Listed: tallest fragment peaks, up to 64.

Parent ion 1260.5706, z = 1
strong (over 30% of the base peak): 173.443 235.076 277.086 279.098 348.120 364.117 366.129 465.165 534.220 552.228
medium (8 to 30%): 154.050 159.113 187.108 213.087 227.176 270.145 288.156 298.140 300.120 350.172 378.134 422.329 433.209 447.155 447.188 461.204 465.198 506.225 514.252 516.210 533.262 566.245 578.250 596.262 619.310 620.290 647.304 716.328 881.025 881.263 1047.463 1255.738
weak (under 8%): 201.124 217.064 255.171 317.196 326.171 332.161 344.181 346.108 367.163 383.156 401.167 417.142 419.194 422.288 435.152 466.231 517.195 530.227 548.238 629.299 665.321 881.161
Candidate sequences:
1. SVYDSISM[Oxidation]ETL - 0.99
Calculated monoisotopic mass: 1259.5591 Da; Mass error: +3.3 ppm; Backbone bonds with an ion: 5 of 10; Observed mass: 1259.563 Da; Stretches of unproven order: S1-V2, S7-L11
Marked peaks: y5 596.26; b2 187.11; b3 350.17; b4 465.20; b5 552.23; b6 665.32; y3-H2O 344.18; y5-H2O 578.25; b5-H2O 534.22; b6-H2O 647.30; a2 159.11; int. SIS-H2O 270.15; int. SIS 288.16; int. SM[Oxidation]E-H2O 346.11; int. YDS-H2O 348.12; int. SM[Oxidation]E 364.12; int. YDS 366.13; int. M[Oxidation]ET 378.13; int. SM[Oxidation]ET 465.17

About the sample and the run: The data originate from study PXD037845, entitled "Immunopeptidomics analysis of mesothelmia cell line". Biological source: Homo sapiens. These peptides were analyzed without prior protease digestion. Spectrometer: Orbitrap Fusion.